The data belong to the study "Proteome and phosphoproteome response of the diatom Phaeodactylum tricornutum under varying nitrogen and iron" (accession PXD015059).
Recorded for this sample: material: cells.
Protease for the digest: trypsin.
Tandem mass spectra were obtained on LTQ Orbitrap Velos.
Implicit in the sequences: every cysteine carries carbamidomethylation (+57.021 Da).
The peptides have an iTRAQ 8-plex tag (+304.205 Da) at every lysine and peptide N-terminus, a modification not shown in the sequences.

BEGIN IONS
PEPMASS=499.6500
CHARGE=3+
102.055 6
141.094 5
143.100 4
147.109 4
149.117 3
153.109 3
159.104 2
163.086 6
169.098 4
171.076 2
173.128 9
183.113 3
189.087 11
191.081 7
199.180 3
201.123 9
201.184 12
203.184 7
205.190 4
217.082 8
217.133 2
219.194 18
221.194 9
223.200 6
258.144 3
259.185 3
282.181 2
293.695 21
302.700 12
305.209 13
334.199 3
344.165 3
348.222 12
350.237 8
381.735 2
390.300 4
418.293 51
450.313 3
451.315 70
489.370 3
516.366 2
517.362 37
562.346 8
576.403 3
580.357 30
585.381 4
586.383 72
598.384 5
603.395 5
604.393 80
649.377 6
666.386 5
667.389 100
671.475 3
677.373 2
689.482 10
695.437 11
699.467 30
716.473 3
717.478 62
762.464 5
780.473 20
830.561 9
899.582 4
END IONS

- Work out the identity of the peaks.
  {"102.055": "imm E", "173.128": "internal-SL-CO", "183.113": "internal-SL-H2O", "189.087": "internal-SE-CO", "201.123": "internal-SL", "217.082": "internal-SE", "305.209": "cleaved tag", "334.199": "y3^2", "381.735": "y4-H2O^2", "390.300": "a1", "418.293": "b1", "451.315": "y1", "489.370": "a2", "517.362": "b2", "562.346": "y2-H2O", "576.403": "a3", "580.357": "y2", "586.383": "b3-H2O", "604.393": "b3", "649.377": "y3-H2O", "667.389": "y3", "689.482": "a4", "699.467": "b4-H2O", "717.478": "b4", "762.464": "y4-H2O", "780.473": "y4", "830.561": "b5", "899.582": "b6-H2O"}

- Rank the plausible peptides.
  LVSLLSEK (good)

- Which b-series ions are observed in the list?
  b1, b2, b3, b4 and b5.

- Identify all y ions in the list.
  y1, y2, y3 and y4.

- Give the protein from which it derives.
  Eukaryotic translation initiation factor 3 subunit M (PTTT1_LOCUS25310, A0A8J9S7X9), residues 18 to 25.